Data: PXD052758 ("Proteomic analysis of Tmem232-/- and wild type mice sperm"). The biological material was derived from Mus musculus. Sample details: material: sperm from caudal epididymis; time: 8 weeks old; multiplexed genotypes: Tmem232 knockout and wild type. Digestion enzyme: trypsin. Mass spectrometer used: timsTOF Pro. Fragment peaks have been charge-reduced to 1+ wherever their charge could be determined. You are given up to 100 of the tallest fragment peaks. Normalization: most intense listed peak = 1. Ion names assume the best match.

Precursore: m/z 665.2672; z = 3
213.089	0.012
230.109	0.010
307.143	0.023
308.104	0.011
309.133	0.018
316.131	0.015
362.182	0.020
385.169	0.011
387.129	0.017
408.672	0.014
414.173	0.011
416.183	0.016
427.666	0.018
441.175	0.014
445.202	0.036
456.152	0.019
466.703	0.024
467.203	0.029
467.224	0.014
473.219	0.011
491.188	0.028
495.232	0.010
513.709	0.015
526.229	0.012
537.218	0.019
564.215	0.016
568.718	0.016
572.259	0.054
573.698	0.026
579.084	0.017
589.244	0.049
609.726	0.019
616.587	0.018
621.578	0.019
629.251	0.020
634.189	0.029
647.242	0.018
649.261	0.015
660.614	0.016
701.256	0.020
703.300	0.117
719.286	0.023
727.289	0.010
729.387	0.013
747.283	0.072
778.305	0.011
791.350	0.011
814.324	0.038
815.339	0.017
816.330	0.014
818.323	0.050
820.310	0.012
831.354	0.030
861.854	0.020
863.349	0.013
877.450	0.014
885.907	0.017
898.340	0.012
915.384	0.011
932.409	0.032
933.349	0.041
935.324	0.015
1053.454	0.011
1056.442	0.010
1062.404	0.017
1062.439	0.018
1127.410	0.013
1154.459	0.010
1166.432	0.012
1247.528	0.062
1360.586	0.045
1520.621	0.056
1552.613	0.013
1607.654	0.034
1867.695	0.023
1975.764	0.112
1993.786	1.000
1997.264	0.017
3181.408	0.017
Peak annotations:
y2 +C[Carbamidomethyl]K 307.14
y4 +QH 572.26
y5 +M 703.30
y6 +Q 831.35
y6++ 416.18
y7 +T 932.41
y7++ 466.70
y10 +ADE 1247.53
y11 +L 1360.59
y12 +C[Carbamidomethyl] 1520.62
y13 +S 1607.65
y14++ +D 861.85
b3 +C[Pyro-carbamidomethyl]KD 387.13
b5 +SC[Carbamidomethyl] 634.19
b6 +L 747.28
b7 +A 818.32
b8 +D 933.35
b9 +E 1062.40
y6-NH3 814.32
y7-NH3 915.38
b4-H2O 456.15
b10-NH3++ 573.70
a6 719.29
precursor 1993.79
internal KDSC[Carbamidomethyl] 491.19
Plausible peptides: {"C[Pyro-carbamidomethyl]KDSC[Carbamidomethyl]LADETQMQHC[Carbamidomethyl]K": 0.75}
Measured neutral mass: 1992.780 Da